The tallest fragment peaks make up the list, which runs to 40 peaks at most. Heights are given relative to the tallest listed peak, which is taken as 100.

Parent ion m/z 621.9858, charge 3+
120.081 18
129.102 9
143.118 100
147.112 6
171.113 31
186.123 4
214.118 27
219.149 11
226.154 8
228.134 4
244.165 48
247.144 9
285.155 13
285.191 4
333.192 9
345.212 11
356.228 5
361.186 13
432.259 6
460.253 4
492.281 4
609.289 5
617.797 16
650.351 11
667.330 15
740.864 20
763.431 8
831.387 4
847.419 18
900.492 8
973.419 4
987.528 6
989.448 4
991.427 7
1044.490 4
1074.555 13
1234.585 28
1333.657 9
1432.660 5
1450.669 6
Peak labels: [(120.08, "immonium F"), (129.10, "y1-18"), (143.12, "a2"), (147.11, "y1"), (171.11, "b2"), (214.12, "internal VGG"), (219.15, "internal VF-28"), (226.15, "y2-18"), (228.13, "b3"), (244.17, "y2"), (247.14, "internal VF"), (285.16, "b4"), (345.21, "y3"), (361.19, "internal GGVF"), (492.28, "y4"), (609.29, "y11-17^2"), (617.80, "y11^2"), (650.35, "y6"), (667.33, "y12^2"), (740.86, "y13^2"), (763.43, "y7"), (847.42, "y16^2"), (900.49, "y8"), (987.53, "y9"), (1074.56, "y10"), (1234.59, "y11"), (1333.66, "y12")]
Top hit: AVGGVFVC(+57.02)SSHLSAFTPK
ID confidence: 99%
Theoretical neutral mass: 1862.9349 Da | Precursor mass error: +0.4 ppm | Explained intensity: 88% | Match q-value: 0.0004 | Measured neutral mass: 1862.936 Da | Order taken from the database: A1-V2, S13-A14

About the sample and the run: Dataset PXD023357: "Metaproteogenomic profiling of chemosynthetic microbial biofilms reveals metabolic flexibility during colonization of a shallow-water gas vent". The sample: organism: microbial mat metagenome (Epsilon- and Gammaproteobacteria); material: filamentous microbial biofilm; setting: shallow-water marine gas vent, about 3 m depth; extract: total protein, Laemmli buffer and urea, in-gel trypsin digest; method: label-free nanoLC-MS/MS, C18, Q Exactive HF, data-dependent acquisition. For digestion, trypsin was used.